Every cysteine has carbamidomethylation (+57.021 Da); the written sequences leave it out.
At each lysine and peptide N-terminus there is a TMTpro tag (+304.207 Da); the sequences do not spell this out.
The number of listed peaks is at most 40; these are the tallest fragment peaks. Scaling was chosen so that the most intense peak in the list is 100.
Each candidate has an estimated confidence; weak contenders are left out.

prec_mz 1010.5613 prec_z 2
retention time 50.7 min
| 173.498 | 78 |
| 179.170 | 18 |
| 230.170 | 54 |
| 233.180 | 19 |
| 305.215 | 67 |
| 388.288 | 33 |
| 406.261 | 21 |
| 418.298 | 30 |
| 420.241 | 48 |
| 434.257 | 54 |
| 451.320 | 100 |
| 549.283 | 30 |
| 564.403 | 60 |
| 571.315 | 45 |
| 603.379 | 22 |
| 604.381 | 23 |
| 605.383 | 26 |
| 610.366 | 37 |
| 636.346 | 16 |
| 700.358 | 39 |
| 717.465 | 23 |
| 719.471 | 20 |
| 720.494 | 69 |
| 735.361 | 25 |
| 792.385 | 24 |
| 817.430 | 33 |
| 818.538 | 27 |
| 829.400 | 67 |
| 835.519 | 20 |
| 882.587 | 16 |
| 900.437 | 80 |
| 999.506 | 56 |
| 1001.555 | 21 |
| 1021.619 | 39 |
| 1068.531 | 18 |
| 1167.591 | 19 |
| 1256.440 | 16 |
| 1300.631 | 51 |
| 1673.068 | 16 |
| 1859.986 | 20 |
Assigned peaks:
* 451.32 = y1
* 564.40 = y2
* 720.49 = y4
* 835.52 = y5
* 1021.62 = y7
* 434.26 = b1
* 571.32 = b2
* 700.36 = b3
* 829.40 = b4
* 900.44 = b5
* 999.51 = b6
* 1300.63 = b9
* 1068.53 = b7-H2O
* 1167.59 = b8-H2O
* 406.26 = a1
* 1001.56 = parent-H2O++
* 305.22 = intact tag
Peptide call: EHEEAVSVDGVLK (0.99)
Molecular formula: C76[13C]14H148N18[15N]4O29
Precursor mass error: -2.6 ppm
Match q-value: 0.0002
Source protein: S-methyl-5'-thioadenosine phosphorylase (Mtap, Q7TP15)
Protein positions: 309-321
Taxon: Rattus norvegicus
Residues the ladder does not order: S7-V8, G10-V11

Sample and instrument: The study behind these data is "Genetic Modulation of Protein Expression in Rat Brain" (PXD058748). Derived from Rattus norvegicus. Sample details: material: whole brain. The protein sample was treated with trypsin for digestion. Fragmentation was carried out by HCD, with Orbitrap Fusion as the instrument.